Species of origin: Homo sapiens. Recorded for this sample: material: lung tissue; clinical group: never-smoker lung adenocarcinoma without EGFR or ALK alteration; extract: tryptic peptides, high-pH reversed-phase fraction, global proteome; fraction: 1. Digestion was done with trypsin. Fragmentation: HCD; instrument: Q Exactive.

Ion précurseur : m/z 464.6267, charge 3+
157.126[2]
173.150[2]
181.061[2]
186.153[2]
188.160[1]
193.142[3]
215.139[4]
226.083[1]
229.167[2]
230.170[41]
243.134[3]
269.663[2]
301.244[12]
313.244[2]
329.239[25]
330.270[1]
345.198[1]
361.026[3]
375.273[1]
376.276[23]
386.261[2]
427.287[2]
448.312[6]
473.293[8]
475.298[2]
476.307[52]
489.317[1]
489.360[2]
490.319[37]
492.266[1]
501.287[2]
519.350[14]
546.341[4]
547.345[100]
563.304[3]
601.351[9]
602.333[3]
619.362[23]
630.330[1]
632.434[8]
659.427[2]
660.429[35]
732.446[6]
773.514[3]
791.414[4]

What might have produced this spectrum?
{"[+229.1629]-VFAILENK[+229.1629]": "confident"}

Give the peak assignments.
internal LE-CO 215.139, whole tag 230.170, internal LE 243.134, a1 301.244, b1 329.239, y1 376.276, a2 448.312, y2-NH3 473.293, b2 476.307, y2 490.319, a3 519.350, b3 547.345, y3-H2O 601.351, y3-NH3 602.333, y3 619.362, a4 632.434, b4 660.429, y4 732.446, b5 773.514

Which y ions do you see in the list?
y1, y2, y3 and y4.

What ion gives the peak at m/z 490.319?
m/z 490.319 = y2; the last 2 residues (NK), charge 1+.